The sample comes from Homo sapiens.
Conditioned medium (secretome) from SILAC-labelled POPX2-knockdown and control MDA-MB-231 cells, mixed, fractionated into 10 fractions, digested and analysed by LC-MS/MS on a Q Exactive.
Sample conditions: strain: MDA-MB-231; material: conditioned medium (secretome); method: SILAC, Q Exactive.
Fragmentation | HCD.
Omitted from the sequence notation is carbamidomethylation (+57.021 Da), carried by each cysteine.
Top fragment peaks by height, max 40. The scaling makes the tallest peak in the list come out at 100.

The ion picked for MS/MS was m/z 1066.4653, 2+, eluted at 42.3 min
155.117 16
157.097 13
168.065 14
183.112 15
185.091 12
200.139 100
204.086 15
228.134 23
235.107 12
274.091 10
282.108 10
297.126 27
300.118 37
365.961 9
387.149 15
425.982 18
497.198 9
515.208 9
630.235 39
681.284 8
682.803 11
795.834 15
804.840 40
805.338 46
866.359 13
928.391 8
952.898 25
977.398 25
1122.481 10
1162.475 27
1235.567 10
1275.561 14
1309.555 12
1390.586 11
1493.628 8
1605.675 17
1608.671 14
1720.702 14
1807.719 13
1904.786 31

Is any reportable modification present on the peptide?
The answer is no.

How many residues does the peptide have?
A total of 19 residues.

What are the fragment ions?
[(297.126, "y2 +FM"), (977.398, "y8"), (1162.475, "y10 +GQ"), (1275.561, "y11 +L"), (1390.586, "y12 +D"), (1605.675, "y14 +SQ"), (1720.702, "y15 +D"), (1807.719, "y16 +S"), (1904.786, "y17 +P"), (952.898, "y17++"), (228.134, "b2 +NL"), (200.139, "a2"), (157.097, "PS-CO internal"), (185.091, "PS internal"), (282.108, "PSD-H2O internal"), (300.118, "PSD internal"), (387.149, "PSDS internal"), (515.208, "PSDSQ internal"), (630.235, "PSDSQD internal")]

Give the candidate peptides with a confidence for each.
NLPSDSQDLGQHGLEEDFM
How sure: firm

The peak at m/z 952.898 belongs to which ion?
The peak at m/z 952.898 belongs to y17++, i.e. the last 17 residues (PSDSQDLGQHGLEEDFM), charge 2+.

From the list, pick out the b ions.
b2.